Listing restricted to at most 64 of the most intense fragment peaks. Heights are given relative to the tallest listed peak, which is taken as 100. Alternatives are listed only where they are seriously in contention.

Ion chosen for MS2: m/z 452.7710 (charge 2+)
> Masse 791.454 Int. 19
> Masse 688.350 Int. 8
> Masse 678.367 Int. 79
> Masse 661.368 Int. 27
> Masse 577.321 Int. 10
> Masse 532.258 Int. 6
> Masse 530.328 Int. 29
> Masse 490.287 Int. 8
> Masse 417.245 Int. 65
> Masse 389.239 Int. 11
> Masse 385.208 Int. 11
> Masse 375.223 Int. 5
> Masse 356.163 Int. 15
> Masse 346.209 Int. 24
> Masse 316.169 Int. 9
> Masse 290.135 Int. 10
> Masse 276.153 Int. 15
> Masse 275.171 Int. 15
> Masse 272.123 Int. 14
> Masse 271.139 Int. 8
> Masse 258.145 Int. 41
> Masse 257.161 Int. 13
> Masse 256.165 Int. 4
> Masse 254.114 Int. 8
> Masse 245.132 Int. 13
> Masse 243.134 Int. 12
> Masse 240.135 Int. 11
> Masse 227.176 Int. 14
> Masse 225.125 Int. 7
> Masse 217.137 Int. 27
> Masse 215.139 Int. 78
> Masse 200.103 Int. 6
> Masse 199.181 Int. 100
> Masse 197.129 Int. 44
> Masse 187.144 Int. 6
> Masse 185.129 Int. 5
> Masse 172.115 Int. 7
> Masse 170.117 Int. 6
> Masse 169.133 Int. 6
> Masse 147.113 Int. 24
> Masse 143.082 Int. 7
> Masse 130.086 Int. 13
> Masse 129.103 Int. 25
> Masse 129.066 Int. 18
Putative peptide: IITSTLEK [99%]
Mods: none
Elemental formula: C40H73N9O14
Theoretical neutral mass: 903.5277 Da
Error: -0.3 ppm
Bonds covered: 7 of 7
From protein: Peroxisomal bifunctional enzyme (Ehhadh, Q9DBM2)
Position in protein: 337-344
Species: Mus musculus
Measured neutral mass: 903.527 Da
Fragment ions: a2 (199.181), y6 (678.367), y2-H2O (258.145), y1-H2O (129.103), y1 (147.113), y7 (791.454), y2 (276.153), b2 (227.176), internal-TST-H2O (272.123), y1-NH3 (130.086), y3 (389.239), internal-TST (290.135), y5 (577.321), y4 (490.287)
Looks chimeric with: EIMIAAQK (2+, m/z 452.25): b2 (243.134), y2 (275.171), y3 (346.209), y4 (417.245), y5 (530.328), y6 (661.368)

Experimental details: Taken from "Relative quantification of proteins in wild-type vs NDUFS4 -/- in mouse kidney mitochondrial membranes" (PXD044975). The sample was sourced from Mus musculus. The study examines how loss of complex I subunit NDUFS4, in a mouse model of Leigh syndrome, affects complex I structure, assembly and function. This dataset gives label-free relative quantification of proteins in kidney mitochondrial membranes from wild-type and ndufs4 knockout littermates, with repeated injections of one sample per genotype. The sample: material: kidney mitochondrial membranes; genotype: wild type; health: healthy; time: age 4-5 weeks. The protease here was trypsin. MS instrument: Q Exactive HF | fragmentation: HCD.